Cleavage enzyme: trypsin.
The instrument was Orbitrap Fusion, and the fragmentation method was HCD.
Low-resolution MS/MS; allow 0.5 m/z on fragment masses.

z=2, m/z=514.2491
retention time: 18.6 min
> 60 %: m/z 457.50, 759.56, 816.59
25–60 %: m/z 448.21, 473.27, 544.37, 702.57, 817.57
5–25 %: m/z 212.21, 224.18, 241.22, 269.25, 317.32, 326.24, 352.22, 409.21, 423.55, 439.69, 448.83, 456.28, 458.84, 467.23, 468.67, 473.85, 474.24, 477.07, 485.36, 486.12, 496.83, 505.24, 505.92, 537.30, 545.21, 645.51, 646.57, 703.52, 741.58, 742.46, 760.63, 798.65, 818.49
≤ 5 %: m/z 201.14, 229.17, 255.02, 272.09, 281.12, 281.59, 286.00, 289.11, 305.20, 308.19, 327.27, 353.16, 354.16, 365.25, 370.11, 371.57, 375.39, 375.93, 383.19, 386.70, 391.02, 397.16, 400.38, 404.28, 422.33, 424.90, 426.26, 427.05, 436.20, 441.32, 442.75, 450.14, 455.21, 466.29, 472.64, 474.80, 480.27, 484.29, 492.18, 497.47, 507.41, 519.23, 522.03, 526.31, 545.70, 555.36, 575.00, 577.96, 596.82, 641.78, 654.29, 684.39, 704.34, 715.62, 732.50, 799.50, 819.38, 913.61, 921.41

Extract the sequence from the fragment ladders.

The precursor, m/z 514.2491 with charge state 2+, has neutral mass 1026.484 Da.

y-ion ladder, read starting at the C-terminus, from H2O plus a proton (19.018):
y? 473.27: +454.25 = an open gap
y? 544.37: +71.10 = A
y? 645.51: +101.14 = T
y? 702.57: +57.06 = G
y? 759.56: +56.99 = G
y? 816.59: +57.03 = G
y? 913.61: +97.02 = P
Last y -> MH+ (whole peptide): 113.88 = a mass that would fit N, or G + G

b ladder as read from the N-terminus, with a proton (1.007) as the base:
b? 212.21: +211.20 = a gap, perhaps N + P
b? 269.25: +57.04 = G
b? 326.24: +56.99 = G
b? 383.19: +56.95 = G
b? 484.29: +101.10 = T
b? 555.36: +71.07 = A
The gap from the last b ion to the whole peptide (MH+, less water) is 454.12, which corresponds to an open gap

Combined: <113.88>PGGGTA<454.25>. These steps give only the mass of each gap.

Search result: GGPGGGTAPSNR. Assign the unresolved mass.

Gap 113.88 -> GG (114.043)
Gap 454.25 -> PSNR (454.229)
Peptide mass: 1026.484 Da (calculated).

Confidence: firm, 99%
Interpreted peaks: 212.21 b3, 241.22 a4, 269.25 b4, 308.19 b5-H2O, 326.24 b5, 365.25 b6-H2O, 383.19 b6, 457.50 y10^2+, 466.29 b7-H2O, 473.27 y4, 484.29 b7, 486.12 y11^2+, 505.24 prec-H2O^2+, 544.37 y5, 545.21 y5 13C, 555.36 b8, 645.51 y6, 646.57 y6 13C, 702.57 y7, 703.52 y7 13C, 741.58 y8-H2O, 742.46 y8-NH3, 759.56 y8, 760.63 y8 13C, 816.59 y9, 817.57 y9 13C, 913.61 y10